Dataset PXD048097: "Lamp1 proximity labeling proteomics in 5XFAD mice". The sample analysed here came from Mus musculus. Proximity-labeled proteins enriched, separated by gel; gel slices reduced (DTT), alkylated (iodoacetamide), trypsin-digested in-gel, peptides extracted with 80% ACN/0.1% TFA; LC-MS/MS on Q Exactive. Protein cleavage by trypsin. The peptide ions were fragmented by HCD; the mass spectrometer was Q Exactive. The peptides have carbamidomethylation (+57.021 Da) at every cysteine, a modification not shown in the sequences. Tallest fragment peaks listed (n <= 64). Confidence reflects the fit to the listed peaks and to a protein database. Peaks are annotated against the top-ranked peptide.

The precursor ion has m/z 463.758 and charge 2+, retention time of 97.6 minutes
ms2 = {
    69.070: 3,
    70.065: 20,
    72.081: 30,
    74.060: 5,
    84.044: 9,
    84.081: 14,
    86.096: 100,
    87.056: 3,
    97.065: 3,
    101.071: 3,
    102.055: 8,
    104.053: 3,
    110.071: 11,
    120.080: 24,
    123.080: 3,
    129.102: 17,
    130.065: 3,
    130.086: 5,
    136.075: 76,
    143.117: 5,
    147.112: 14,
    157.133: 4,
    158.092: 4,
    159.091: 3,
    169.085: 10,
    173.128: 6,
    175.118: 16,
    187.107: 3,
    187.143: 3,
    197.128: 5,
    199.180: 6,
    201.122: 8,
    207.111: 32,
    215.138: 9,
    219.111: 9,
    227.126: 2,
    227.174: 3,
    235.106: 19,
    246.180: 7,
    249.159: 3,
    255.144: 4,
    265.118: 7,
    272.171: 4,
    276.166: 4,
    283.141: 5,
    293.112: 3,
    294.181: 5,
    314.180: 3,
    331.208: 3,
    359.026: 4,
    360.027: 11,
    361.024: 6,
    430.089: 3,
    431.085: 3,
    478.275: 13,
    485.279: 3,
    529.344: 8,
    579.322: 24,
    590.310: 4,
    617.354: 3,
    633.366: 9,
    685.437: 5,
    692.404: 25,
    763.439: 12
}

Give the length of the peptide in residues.
Length: 8 residues.

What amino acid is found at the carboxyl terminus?
The residue is arginine (R).

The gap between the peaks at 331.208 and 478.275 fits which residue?
The distance between the peaks is 147.067, which fits the residue mass of phenylalanine (F), 147.068.

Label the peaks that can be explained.
175.118: y1, 331.208: y3, 478.275: y4, 579.322: y5, 692.404: y6, 763.439: y7, 235.106: b2, 158.092: y1-NH3, 314.180: y3-NH3, 207.111: a2, 187.143: int. LT-CO, 197.128: int. LT-H2O, 215.138: int. LT, 72.081: immonium V, 74.060: immonium T, 86.096: immonium L/I, 120.080: immonium F, 136.075: immonium Y

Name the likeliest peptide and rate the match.
YALTFGVR (confident, 99%)

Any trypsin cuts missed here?
Count: 0.

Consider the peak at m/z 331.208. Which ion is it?
m/z 331.208 is y3: the last 3 residues (GVR), charge 1+.

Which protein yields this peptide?
Phospholipid-transporting ATPase IA (Atp8a1, P70704), residues 751 to 758.

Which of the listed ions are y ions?
y1, y3, y4, y5, y6 and y7.